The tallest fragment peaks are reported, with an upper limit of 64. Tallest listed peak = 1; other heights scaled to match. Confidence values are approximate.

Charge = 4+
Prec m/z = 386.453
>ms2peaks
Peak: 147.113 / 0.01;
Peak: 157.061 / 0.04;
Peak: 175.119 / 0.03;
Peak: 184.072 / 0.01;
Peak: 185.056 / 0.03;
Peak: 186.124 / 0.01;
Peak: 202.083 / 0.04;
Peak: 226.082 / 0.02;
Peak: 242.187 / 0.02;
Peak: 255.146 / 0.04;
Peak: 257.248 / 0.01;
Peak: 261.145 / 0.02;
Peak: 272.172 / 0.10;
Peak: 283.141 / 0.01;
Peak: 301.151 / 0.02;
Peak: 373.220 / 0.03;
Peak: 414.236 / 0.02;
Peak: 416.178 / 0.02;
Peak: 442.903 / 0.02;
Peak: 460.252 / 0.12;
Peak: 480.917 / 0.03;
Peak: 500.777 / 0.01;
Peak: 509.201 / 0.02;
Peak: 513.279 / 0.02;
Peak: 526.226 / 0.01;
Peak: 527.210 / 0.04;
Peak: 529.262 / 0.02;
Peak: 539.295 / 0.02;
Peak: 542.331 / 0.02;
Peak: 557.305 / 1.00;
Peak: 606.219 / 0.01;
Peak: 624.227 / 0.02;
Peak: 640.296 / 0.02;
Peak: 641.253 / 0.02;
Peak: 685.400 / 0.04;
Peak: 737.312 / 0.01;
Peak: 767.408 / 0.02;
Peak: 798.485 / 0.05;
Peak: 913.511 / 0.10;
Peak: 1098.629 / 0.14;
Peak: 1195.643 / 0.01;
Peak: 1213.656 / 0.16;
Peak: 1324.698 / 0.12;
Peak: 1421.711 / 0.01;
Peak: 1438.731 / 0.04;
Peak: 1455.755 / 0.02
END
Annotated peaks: 175.119 = y1, 272.172 = y2, 373.220 = y3, 460.252 = y4, 557.305 = y5, 685.400 = y6, 798.485 = y7, 913.511 = y8, 1098.629 = y10, 1213.656 = y11, 1455.755 = y13, 202.083 = b2, 255.146 = y2-NH3, 539.295 = y5-H2O, 1195.643 = y11-H2O, 1324.698 = y12-NH3, 1438.731 = y13-NH3, 184.072 = b2-H2O, 185.056 = b2-NH3, 186.124 = internal GK, 242.187 = internal LK, 301.151 = internal N[+0.9840]GK, 414.236 = internal GKDL, 416.178 = internal N[+0.9840]GKD
Putative IDs:
1) SNQN[+0.9840]GKDLKPSTPR (prob. 0.95)
Calculated monoisotopic mass: 1541.7798 Da
Matched intensity: 84%
Backbone bonds with an ion: 12 of 13
From protein: Nucleophosmin (Npm1, Q61937)
Taxon: Mus musculus
Precursor neutral mass: 1541.783 Da
Order not shown by the fragments: G5-K6

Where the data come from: Sample origin: Mus musculus. Sample details: material: RNA pull-down eluate from differentiated neuronal cell lysate; extract: desthiobiotinylated RNA affinity purification. Cleavage enzyme: trypsin. MS used: Q Exactive HF. Where isotope peaks gave a fragment's charge, it was converted to its singly charged m/z.